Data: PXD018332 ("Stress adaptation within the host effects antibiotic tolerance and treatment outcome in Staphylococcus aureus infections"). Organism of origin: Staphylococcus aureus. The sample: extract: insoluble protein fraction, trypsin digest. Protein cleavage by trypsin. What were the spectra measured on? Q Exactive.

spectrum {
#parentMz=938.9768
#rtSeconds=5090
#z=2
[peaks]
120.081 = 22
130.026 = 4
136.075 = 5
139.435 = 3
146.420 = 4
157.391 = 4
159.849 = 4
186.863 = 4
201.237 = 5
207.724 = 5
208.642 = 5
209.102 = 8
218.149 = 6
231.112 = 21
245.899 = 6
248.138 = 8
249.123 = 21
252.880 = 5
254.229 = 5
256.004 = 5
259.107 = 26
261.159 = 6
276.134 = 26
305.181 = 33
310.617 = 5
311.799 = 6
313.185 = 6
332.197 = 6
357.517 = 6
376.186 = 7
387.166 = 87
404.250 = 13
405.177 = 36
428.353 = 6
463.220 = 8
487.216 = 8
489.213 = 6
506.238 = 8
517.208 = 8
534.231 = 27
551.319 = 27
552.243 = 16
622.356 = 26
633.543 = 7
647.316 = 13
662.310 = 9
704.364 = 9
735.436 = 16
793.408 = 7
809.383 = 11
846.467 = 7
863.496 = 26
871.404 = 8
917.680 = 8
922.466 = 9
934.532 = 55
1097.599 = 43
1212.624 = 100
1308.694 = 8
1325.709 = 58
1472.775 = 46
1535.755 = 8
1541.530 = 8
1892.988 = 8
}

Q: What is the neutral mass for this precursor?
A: 1875.939 Da, which is the difference m/z − 1.00728 multiplied by 2.

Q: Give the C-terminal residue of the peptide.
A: Lysine (K)

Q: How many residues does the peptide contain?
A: It has 16 residues.

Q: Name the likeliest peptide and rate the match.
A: EFQFLDYAQIAFVSAK
Match confidence: 0.99
Competing matches: n/a

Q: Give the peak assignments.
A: 1212.624 -> y11, 387.166 -> b3-H2O, 1325.709 -> y12, 934.532 -> y9, 1472.775 -> y13, 1097.599 -> y10, 405.177 -> b3, 305.181 -> y3, 534.231 -> b4-H2O, 551.319 -> y5, 276.134 -> int. FQ, 622.356 -> y6, 259.107 -> b2-H2O, 863.496 -> y8, 120.081 -> imm. F, 249.123 -> a2, 735.436 -> y7, 552.243 -> b4, 404.250 -> y4, 647.316 -> b5-H2O, 463.220 -> int. LDYA, 248.138 -> int. FQ-CO, 376.186 -> int. FLD, 846.467 -> y8-NH3, 218.149 -> y2, 332.197 -> int. IAF, 313.185 -> int. AQI, 261.159 -> int. FL, 136.075 -> imm. Y